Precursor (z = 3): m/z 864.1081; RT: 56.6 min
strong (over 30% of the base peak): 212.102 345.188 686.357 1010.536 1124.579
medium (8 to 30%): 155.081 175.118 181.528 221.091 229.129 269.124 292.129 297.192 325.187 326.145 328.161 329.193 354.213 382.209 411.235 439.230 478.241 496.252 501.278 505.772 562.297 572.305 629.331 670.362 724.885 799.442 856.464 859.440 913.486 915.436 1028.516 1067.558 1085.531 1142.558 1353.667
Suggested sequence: YGAAGGLGGPGGLGGPGGLGGPGGLGGAGVP[Oxidation]GR (leaning)
Peak annotations:
- 345.188: y3
- 686.357: y8
- 1124.579: y14
- 1010.536: y12
- 212.102: internal GGP
- 629.331: y7
- 501.278: y5
- 1067.558: y13
- 913.486: y11
- 382.209: internal PGGLG
- 328.161: y3-NH3
- 1142.558: b15
- 856.464: y10
- 155.081: internal GP
- 439.230: internal PGGLGG
- 269.124: internal GGPG
- 175.118: y1
- 799.442: y9
- 505.772: y12++
- 292.129: b3
- 1028.516: b13
- 325.187: internal LGGP
- 221.091: b2
- 1085.531: b14
- 724.885: y18++
- 915.436: b12

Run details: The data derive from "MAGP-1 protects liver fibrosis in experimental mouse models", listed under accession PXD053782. Species of origin: Mus musculus. Sample details: material: liver extracellular matrix scaffold; genotype: wild type (Mfap2+/+ littermate); treatment: carbon tetrachloride (CCl4) injection; time: 8 weeks of CCl4; extract: decellularized insoluble matrix, in-solution digest. The digestion used trypsin. Fragmentation by HCD; spectra measured on LTQ Orbitrap Elite.